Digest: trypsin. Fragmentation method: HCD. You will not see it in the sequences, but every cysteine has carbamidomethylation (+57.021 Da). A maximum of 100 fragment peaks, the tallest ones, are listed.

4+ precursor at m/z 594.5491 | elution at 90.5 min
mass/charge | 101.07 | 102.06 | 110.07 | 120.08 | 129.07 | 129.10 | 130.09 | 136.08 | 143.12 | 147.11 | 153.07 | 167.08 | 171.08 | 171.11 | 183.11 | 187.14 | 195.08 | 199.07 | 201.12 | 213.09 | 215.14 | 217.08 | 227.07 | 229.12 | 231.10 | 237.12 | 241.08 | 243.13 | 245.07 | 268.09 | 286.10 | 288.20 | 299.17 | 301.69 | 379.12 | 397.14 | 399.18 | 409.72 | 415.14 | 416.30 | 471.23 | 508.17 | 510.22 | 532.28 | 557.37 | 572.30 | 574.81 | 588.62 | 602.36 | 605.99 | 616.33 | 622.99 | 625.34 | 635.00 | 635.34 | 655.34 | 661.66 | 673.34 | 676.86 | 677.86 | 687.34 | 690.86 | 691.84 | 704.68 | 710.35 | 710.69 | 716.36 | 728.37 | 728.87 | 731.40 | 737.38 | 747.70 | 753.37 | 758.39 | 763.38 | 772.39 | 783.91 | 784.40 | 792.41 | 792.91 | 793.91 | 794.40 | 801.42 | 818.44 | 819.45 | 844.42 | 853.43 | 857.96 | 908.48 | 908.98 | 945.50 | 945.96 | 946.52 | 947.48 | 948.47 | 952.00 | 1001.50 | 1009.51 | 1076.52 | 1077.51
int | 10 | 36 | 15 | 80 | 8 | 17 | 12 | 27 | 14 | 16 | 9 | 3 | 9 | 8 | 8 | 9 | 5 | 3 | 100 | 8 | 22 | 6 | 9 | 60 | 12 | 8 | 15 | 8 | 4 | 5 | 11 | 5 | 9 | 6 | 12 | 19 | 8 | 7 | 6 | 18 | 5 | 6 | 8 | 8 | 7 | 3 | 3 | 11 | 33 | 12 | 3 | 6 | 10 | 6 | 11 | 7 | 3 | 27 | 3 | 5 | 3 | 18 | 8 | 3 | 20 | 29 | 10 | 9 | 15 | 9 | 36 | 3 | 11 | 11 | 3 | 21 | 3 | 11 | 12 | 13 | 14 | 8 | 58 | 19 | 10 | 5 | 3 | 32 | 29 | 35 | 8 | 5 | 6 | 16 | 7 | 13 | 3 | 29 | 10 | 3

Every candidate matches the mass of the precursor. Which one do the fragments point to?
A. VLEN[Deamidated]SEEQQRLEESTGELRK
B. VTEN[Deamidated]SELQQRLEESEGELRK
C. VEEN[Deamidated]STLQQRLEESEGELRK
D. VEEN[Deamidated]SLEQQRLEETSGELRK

The answer is C.

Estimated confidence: 0.99
Annotation:
m/z 201.12: a2
m/z 229.12: b2
m/z 801.42: y13 2+
m/z 102.06: Imm-E
m/z 737.38: y12 2+
m/z 908.98: y15 2+ 13C
m/z 602.36: y5
m/z 857.96: y14 2+
m/z 1009.51: y17 2+
m/z 908.48: y15 2+
m/z 215.14: int TL
m/z 818.44: y7
m/z 416.30: y3
m/z 129.10: y1-H2O
m/z 147.11: y1
m/z 947.48: y8
m/z 728.87: y12-NH3 2+
m/z 952.00: y16 2+
m/z 792.91: y13-NH3 2+
m/z 130.09: y1-NH3
m/z 605.99: y15 3+
m/z 792.41: y13-H2O 2+
m/z 635.34: y16 3+ 13C
m/z 1076.52: y9
m/z 716.36: y18 3+
m/z 101.07: Imm-Q
m/z 731.40: y6
m/z 187.14: int TL-CO
m/z 243.13: int LE
m/z 409.72: y7 2+
m/z 217.08: int ES
m/z 635.00: y16 3+
m/z 301.69: y5 2+
m/z 572.30: y14 3+
m/z 199.07: int ES-H2O